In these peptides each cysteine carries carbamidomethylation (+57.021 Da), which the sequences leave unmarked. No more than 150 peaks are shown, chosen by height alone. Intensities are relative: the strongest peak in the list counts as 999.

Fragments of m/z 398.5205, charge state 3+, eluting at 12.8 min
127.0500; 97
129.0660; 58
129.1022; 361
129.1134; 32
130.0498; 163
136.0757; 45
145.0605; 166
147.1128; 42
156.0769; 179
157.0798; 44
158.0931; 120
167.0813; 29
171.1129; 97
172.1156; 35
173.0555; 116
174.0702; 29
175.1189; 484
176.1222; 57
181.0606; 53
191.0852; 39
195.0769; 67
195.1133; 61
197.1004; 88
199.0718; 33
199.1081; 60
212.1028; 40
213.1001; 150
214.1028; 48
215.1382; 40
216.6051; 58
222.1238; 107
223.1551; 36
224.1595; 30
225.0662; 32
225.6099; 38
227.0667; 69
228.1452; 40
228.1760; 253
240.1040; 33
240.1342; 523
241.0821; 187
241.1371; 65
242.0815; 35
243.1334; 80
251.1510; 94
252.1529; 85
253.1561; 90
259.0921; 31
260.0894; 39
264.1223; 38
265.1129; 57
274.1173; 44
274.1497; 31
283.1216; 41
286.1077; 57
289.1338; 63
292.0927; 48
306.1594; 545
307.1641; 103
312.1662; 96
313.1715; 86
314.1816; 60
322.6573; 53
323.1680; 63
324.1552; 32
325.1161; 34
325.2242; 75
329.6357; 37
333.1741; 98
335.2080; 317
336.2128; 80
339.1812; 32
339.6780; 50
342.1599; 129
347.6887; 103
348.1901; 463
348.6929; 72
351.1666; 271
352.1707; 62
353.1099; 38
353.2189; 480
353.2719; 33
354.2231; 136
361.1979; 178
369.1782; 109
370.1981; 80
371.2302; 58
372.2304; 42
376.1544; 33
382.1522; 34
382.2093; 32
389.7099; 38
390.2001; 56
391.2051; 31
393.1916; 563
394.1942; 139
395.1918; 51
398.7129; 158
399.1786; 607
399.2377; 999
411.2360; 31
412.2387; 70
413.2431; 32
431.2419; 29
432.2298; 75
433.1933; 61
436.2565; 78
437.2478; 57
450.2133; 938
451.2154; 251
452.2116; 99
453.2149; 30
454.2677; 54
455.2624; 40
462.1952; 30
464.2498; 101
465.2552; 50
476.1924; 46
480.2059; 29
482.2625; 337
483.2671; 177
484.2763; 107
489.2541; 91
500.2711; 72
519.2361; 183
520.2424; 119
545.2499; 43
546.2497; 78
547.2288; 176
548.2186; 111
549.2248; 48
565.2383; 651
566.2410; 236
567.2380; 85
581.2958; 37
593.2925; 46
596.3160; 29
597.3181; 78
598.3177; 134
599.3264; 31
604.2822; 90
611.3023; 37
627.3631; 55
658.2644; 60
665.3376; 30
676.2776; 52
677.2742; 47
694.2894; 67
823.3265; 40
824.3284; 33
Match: EKIEEN[+0.9840]GSMR (confidence 99%)
Elemental formula: C47H80N14O20S
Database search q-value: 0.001
Precursor neutral mass: 1192.540 Da
Order not shown by the fragments: E1-I3
Fragment ions:
m/z 450.21: y4
m/z 565.24: y5
m/z 393.19: y3
m/z 306.16: y2
m/z 240.13: b2-H2O
m/z 175.12: y1
m/z 353.22: b3-H2O
m/z 482.26: b4-H2O
m/z 451.22: y4 isotope
m/z 566.24: y5 isotope
m/z 241.08: internal EE-H2O
m/z 483.27: b4-H2O isotope
m/z 547.23: y5-H2O
m/z 145.06: internal GS
m/z 394.19: y3 isotope
m/z 354.22: b3-H2O isotope
m/z 158.09: y1-NH3
m/z 173.06: internal N[+0.9840]G
m/z 548.22: y5-NH3
m/z 307.16: y2 isotope
m/z 127.05: internal GS-H2O
m/z 197.10: y3++
m/z 243.13: internal IE
m/z 500.27: b4
m/z 694.29: y6
m/z 241.14: b2-H2O isotope
m/z 289.13: y2-NH3
m/z 371.23: b3
m/z 216.61: y4-H2O++
m/z 176.12: y1 isotope
m/z 676.28: y6-H2O
m/z 549.22: y5-NH3 isotope
m/z 274.12: y5-H2O++
m/z 283.12: y5++
m/z 823.33: y7
m/z 215.14: internal IE-CO
m/z 260.09: internal N[+0.9840]GS
m/z 225.61: y4++
m/z 611.30: b5-H2O
m/z 824.33: y7 isotope
m/z 129.11: Imm-R
m/z 259.09: internal EE

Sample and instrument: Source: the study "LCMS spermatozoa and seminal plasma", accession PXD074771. The sample was obtained from Equus caballus. Recorded for this sample: material: seminal plasma. The digest was prepared with trypsin. MS2 spectra: HCD, acquired on Q Exactive HF.